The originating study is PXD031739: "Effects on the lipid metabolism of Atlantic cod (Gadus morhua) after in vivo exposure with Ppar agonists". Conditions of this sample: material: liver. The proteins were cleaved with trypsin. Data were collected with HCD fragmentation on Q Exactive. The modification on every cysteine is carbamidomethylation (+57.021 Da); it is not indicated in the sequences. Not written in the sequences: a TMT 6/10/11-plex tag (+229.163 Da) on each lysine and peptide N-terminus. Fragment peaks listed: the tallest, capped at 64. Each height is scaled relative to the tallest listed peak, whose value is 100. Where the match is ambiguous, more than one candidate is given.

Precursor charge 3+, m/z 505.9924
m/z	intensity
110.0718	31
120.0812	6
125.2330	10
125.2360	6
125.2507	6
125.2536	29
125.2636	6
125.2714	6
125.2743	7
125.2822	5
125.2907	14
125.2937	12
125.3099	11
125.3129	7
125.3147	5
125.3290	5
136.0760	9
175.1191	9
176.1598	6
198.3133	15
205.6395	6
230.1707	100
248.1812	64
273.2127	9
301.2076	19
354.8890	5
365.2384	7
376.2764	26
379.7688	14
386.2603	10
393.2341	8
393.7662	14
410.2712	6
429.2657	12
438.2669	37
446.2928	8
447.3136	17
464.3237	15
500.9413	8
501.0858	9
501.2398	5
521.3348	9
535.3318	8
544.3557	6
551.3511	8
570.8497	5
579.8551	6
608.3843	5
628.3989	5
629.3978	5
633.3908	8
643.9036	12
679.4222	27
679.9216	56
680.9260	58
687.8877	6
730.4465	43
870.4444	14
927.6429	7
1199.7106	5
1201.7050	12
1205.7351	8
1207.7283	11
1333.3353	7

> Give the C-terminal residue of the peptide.
Lysine (K)

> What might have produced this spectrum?
AQKPWAK
Conf.: 99%

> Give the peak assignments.
intact tag = 230.1707, a1 = 273.2127, b1 = 301.2076, y1 = 376.2764, b3 2+ = 393.7662, b2 = 429.2657, y2 = 447.3136, b5 2+ = 535.3318, y5 2+ = 544.3557, b6 2+ = 570.8497, y6 2+ = 608.3843, y3 = 633.3908, y4 = 730.4465

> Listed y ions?
y1, y2, y3, y4, y5 and y6.

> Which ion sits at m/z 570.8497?
m/z 570.8497: b6 2+, the first 6 residues (AQKPWA), charge 2+.